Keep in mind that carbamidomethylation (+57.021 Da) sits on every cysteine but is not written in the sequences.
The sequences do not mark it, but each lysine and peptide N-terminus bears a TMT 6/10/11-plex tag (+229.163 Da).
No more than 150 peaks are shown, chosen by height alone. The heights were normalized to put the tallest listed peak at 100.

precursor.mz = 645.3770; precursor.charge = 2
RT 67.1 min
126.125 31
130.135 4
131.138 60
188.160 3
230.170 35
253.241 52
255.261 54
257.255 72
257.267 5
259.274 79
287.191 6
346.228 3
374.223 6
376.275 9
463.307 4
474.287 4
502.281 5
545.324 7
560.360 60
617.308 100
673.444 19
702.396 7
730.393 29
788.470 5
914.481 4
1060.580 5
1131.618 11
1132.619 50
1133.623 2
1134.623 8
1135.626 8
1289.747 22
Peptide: GSQDIPSK
Certainty: 99%
Formula: C50[13C]8H98N12[15N]2O18
Calculated mass: 1288.7393 Da
Precursor mass error: +0.1 ppm
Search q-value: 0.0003
Residues whose order the peaks leave open: none
Ion assignments: reporter = 126.13; reporter = 130.14; reporter = 131.14; whole tag = 230.17; b1 = 287.19; a2 = 346.23; b2 = 374.22; y1 = 376.28; y2 = 463.31; a3 = 474.29; b3 = 502.28; y3 = 560.36; b4 = 617.31; y4 = 673.44; a5 = 702.40; b5 = 730.39; y5 = 788.47; b7 = 914.48; p = 1289.75

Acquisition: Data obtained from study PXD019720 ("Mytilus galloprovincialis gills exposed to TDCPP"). The sample was sourced from Mytilus galloprovincialis. Sample conditions: run type: fraction series; material: gills; mixed conditions: control, solvent control (acetone) and TDCPP 10 µg/L at 7 and 28 days; extract: high pH reversed-phase peptide fraction; fraction: fraction 4. Peptides were produced with trypsin as the protease. Note that the instrument was LTQ Orbitrap Elite.